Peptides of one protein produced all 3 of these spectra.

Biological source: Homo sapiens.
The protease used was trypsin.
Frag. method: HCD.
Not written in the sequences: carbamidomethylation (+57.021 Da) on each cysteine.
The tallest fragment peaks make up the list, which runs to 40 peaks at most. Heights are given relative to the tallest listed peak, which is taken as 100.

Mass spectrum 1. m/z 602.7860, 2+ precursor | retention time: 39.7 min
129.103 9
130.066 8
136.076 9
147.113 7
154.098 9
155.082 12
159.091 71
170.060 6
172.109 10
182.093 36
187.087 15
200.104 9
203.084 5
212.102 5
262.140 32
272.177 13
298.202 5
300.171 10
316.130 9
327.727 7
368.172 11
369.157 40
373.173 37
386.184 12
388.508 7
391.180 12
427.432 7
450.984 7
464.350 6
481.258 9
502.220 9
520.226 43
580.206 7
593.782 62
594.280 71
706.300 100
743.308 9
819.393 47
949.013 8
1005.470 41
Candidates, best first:
1. QAWLWEEDK (almost certain, 99%)
Identified fragments: 129.103: y1-18, 147.113: y1, 159.091: imm W, 172.109: a2, 182.093: b2-18, 200.104: b2, 262.140: y2, 272.177: internal WL-28, 300.171: internal WL, 316.130: internal WE, 368.172: b3-18, 369.157: b3-17, 373.173: y3-18, 386.184: b3, 391.180: y3, 481.258: b4-18, 502.220: y4-18, 520.226: y4, 593.782: p-18(2+), 594.280: p-17(2+), 706.300: y5, 819.393: y6, 1005.470: y7

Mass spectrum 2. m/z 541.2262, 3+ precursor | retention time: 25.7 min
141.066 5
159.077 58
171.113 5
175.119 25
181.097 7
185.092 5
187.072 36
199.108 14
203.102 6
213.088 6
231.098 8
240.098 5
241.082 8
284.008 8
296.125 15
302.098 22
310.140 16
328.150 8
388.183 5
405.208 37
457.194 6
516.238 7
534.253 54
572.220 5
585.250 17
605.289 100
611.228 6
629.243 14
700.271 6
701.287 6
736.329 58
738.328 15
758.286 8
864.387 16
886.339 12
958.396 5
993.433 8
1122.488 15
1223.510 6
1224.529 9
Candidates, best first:
1. DADPTEEQMAETER (almost certain, 99%)
Identified fragments: 159.077: a2, 171.113: internal PT-28, 175.119: y1, 181.097: internal PT-18, 185.092: internal DP-28, 187.072: b2, 199.108: internal PT, 203.102: internal TE-28, 213.088: internal DP, 231.098: internal TE, 302.098: b3, 310.140: internal PTE-18, 328.150: internal PTE, 388.183: y3-17, 405.208: y3, 457.194: internal PTEE, 516.238: y4-18, 534.253: y4, 585.250: internal PTEEQ, 605.289: y5, 611.228: b6-18, 629.243: b6, 736.329: y6, 758.286: b7, 864.387: y7, 886.339: b8, 993.433: y8, 1223.510: y10

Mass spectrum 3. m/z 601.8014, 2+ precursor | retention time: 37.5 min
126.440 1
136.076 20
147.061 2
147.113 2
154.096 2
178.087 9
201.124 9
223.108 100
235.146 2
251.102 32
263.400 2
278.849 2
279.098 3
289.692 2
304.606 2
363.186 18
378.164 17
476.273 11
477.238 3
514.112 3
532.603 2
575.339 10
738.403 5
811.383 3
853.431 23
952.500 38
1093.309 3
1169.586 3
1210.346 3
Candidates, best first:
1. SYVN[Deamidated]YVLSEK (almost certain, 99%)
Identified fragments: 136.076: imm Y, 147.113: y1, 201.124: internal LS, 223.108: a2, 251.102: b2, 279.098: internal N[Deamidated]Y, 363.186: y3, 378.164: internal YVN[Deamidated], 476.273: y4, 477.238: internal VN[Deamidated]YV, 575.339: y5, 738.403: y6, 853.431: y7, 952.500: y8

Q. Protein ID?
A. Telomeric repeat-binding factor 1 (TERF1, P54274).

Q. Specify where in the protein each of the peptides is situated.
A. DADPTEEQMAETER (20-33), SYVNYVLSEK (242-251), QAWLWEEDK (381-389).

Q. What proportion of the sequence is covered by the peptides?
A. Sequence coverage: 33/439 residues, 8%.